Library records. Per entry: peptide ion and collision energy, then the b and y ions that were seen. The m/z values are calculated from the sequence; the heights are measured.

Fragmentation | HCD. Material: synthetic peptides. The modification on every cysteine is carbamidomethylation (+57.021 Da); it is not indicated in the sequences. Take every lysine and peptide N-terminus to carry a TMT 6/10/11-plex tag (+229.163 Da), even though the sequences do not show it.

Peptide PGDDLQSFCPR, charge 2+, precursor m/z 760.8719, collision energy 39
175.119 76 [y1]
272.172 55 [y2]
384.244 9 [b2]
432.202 16 [y3]
454.226 3 [y7(2+)]
499.271 62 [b3]
579.271 14 [y4]
614.298 100 [b4]
666.303 18 [y5]
727.382 36 [b5]
794.361 10 [y6]
855.441 29 [b6]
907.445 81 [y7]
942.473 22 [b7]
1022.472 45 [y8]
1089.541 10 [b8]
1137.499 3 [y9]
1194.521 7 [y10]

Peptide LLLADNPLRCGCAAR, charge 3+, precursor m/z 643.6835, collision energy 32
175.119 11 [y1]
343.254 8 [b1]
456.338 6 [b2]
530.761 4 [y9(2+)]
534.245 3 [y5]
569.422 6 [b3]
587.782 100 [y10(2+)]
618.387 3 [b9(2+)]
640.460 4 [b4]
680.814 2 [y12(2+)]
694.276 8 [y6]
726.913 1 [b11(2+)]
737.356 5 [y13(2+)]
755.486 42 [b5]
793.898 11 [y14(2+)]
806.929 5 [b12(2+)]
842.447 9 [b13(2+)]
869.529 8 [b6]
877.966 10 [b14(2+)]

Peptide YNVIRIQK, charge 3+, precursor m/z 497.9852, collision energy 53
376.276 30 [y1]
393.234 46 [b1]
438.269 4 [b5(2+)]
504.334 17 [y2]
507.276 100 [b2]
606.345 30 [b3]
617.418 8 [y3]
719.429 7 [b4]

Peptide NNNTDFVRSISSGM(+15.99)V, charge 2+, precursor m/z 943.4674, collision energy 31
265.122 8 [y2]
322.143 4 [y3]
344.213 21 [b1]
458.256 15 [b2]
496.207 9 [y5]
572.299 16 [b3]
595.809 19 [b8(2+)]
639.325 13 [b9(2+)]
673.347 12 [b4]
695.867 14 [b10(2+)]
739.383 13 [b11(2+)]
782.899 10 [b12(2+)]
788.374 100 [b5]
811.410 23 [b13(2+)]
852.424 7 [y8]
884.928 35 [b14(2+)]
935.442 58 [b6]
1098.561 27 [y10]
1190.612 3 [b8]
1213.588 5 [y11]
1390.728 5 [b10]
1428.679 4 [y13]
1542.722 4 [y14]

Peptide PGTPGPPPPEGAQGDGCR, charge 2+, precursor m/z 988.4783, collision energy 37
175.119 12 [y1]
384.244 29 [b2]
392.171 100 [y3]
485.292 97 [b3]
564.219 4 [y5]
572.246 9 [y11(2+)]
620.772 7 [y12(2+)]
639.366 50 [b5]
669.299 9 [y13(2+)]
736.419 10 [b6]
746.336 5 [y15(2+)]
820.337 29 [y8]
833.472 4 [b7]
1046.432 8 [y10]
1143.485 15 [y11]
1156.620 6 [b10]
1240.537 18 [y12]
1337.590 14 [y13]
1394.612 7 [y14]
1491.665 30 [y15]

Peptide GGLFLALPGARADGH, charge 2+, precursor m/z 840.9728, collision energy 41
156.077 57 [y1]
213.098 18 [y2]
287.192 22 [b1]
328.125 8 [y3]
344.213 50 [b2]
399.162 13 [y4]
457.297 76 [b3]
604.366 100 [b4]
626.300 17 [y6]
641.895 8 [b11(2+)]
683.322 2 [y7]
717.450 78 [b5]
734.927 28 [b13(2+)]
780.375 24 [y8]
788.487 86 [b6]
893.459 8 [y9]
901.571 30 [b7]
964.496 10 [y10]
1077.580 8 [y11]
1224.648 7 [y12]

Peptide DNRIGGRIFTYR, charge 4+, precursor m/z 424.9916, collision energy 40
175.119 42 [y1]
293.653 2 [y4(2+)]
308.174 11 [b3(2+)]
333.528 10 [b7(3+)]
338.182 16 [y2]
345.197 100 [b1]
371.223 2 [b8(3+)]
393.227 3 [b5(2+)]
413.575 2 [y10(3+)]
420.245 3 [b9(3+)]
421.738 8 [b6(2+)]
439.230 34 [y3]
451.590 60 [y11(3+)]
456.756 5 [y7(2+)]
459.240 11 [b2]
485.267 56 [y8(2+)]
499.788 4 [b7(2+)]
508.282 4 [b11(3+)]
541.809 25 [y9(2+)]
586.298 38 [y4]
699.382 14 [y5]
842.468 2 [b6]

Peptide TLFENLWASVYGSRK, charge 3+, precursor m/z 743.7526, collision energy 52
266.692 1 [y2(2+)]
331.218 100 [b1]
338.719 2 [y4(2+)]
376.276 45 [y1]
444.302 76 [b2]
532.377 2 [y2]
591.370 41 [b3]
619.409 2 [y3]
676.430 3 [y4]
720.413 43 [b4]
834.456 40 [b5]
839.494 3 [y5]
938.562 1 [y6]
947.540 8 [b6]
1025.594 2 [y7]
1096.631 4 [y8]
1282.711 2 [y9]

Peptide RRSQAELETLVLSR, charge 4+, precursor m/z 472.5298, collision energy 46
175.119 72 [y1]
253.159 3 [b4(3+)]
262.151 37 [y2]
271.690 5 [b2(2+)]
315.206 5 [b3(2+)]
319.852 19 [b6(3+)]
375.235 88 [y3]
379.235 12 [b4(2+)]
386.271 7 [b1]
414.754 13 [b5(2+)]
465.785 24 [y8(2+)]
474.303 78 [y4]
479.275 100 [b6(2+)]
535.817 20 [b7(2+)]
565.824 3 [y10(2+)]
587.388 10 [y5]
600.338 42 [b8(2+)]
650.862 4 [b9(2+)]
673.370 2 [y12(2+)]
688.435 5 [y6]
828.500 2 [b5]